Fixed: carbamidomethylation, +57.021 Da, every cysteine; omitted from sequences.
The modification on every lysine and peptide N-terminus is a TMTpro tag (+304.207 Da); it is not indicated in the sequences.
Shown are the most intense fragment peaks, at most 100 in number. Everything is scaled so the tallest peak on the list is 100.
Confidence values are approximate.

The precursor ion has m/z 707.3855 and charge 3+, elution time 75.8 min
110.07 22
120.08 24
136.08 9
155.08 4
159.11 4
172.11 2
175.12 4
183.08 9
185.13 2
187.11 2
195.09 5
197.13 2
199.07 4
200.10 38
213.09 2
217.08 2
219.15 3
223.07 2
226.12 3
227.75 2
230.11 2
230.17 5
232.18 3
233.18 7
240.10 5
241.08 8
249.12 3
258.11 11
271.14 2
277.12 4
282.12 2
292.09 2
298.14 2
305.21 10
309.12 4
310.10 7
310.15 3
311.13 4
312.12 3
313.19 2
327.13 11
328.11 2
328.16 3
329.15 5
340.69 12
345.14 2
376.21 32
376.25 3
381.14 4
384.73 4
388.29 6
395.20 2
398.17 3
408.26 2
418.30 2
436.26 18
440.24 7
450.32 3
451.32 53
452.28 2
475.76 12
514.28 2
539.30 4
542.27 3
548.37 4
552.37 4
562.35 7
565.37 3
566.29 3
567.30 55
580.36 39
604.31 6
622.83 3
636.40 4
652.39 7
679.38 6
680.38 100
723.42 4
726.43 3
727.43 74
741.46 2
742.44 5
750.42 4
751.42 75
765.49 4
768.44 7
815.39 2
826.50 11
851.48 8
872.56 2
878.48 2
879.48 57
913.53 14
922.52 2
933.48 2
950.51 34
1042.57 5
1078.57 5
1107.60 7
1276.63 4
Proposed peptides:
1. MMLAQAQESVFEK, near certain
Modified residues: only the fixed ones; Precursor mass error: +2.1 ppm; Cleavages seen: 12 of 12; Source protein: Rhophilin-2 (RHPN2, Q8IUC4); Observed mass: 2119.135 Da; Order taken from the database: none
Assignments: 120.08 = imm(F); 159.11 = internal SV-CO; 172.11 = internal AQ-CO; 185.13 = internal LA; 187.11 = internal SV; 199.07 = internal ES-H2O; 200.10 = internal AQ; 217.08 = internal ES; 230.11 = internal QE-CO; 240.10 = internal QE-H2O; 249.12 = internal FE-CO; 258.11 = internal QE; 271.14 = internal AQA; 277.12 = internal FE; 305.21 = tag ion; 311.13 = internal AQE-H2O; 313.19 = internal LAQ; 327.13 = internal QES-H2O; 329.15 = internal AQE; 345.14 = internal QES; 408.26 = a1; 436.26 = b1; 451.32 = y1; 539.30 = a2; 562.35 = y2-H2O; 567.30 = b2; 580.36 = y2; 652.39 = a3; 680.38 = b3; 723.42 = a4; 727.43 = y3; 751.42 = b4; 826.50 = y4; 851.48 = a5; 879.48 = b5; 913.53 = y5; 922.52 = a6; 933.48 = b6-NH3; 950.51 = b6; 1042.57 = y6; 1078.57 = b7; 1276.63 = b9-H2O

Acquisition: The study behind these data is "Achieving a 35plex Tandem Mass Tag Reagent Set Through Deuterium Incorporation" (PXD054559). Sample: Homo sapiens. Cell lysis in 8 M urea/EPPS, reduction (TCEP), alkylation (iodoacetamide), chloroform-methanol precipitation, Lys-C/trypsin digestion, TMTpro/TMTproD labelling with bridge channel, pooling, Sep-Pak desalting; Orbitrap Exploris 480 / Eclipse LC-MS/MS. The sample: material: cells. Digestion enzyme: trypsin. The spectra were recorded with HCD fragmentation.